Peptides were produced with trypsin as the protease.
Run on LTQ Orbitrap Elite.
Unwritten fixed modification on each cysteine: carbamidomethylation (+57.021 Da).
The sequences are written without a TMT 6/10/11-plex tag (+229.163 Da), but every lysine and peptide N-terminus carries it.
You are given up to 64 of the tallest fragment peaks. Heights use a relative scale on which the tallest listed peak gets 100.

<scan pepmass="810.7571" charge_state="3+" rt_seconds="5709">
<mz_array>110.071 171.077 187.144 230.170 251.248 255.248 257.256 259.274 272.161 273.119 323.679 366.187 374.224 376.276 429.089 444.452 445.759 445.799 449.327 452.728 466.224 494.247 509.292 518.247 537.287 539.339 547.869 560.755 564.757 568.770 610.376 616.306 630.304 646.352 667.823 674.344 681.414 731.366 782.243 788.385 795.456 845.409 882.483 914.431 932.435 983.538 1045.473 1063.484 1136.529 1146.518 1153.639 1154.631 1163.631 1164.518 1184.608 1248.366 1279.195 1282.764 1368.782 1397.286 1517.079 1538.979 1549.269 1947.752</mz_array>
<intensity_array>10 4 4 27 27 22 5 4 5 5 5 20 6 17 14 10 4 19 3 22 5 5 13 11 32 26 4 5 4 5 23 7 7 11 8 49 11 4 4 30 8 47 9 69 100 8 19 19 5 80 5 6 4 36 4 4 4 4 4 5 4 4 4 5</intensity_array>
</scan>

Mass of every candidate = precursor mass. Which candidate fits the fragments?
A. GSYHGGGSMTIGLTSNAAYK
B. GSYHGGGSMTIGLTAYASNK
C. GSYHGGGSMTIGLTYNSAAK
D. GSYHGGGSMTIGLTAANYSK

Best fit: A
Count of matched b and y ions: 19 for A, 15 for B, 15 for C and 15 for D.

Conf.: 99%
Ions assigned: b8 932.435 | b10-H2O 1146.518 | b8-H2O 914.431 | b4 674.344 | b7 845.409 | b10 1164.518 | b3 537.287 | b6 788.385 | cleaved tag 230.170 | y2 539.339 | y3 610.376 | b5²⁺ 366.187 | b9-H2O 1045.473 | b9 1063.484 | y1 376.276 | a3 509.292 | y4 681.414 | a4 646.352 | imm H 110.071 | y6 882.483 | y5 795.456 | b12²⁺ 667.823 | y7 983.538 | b11-H2O²⁺ 630.304 | b2 374.224 | y9 1153.639 | internal TIG 272.161 | internal SNA 273.119 | a10 1136.529 | b5 731.366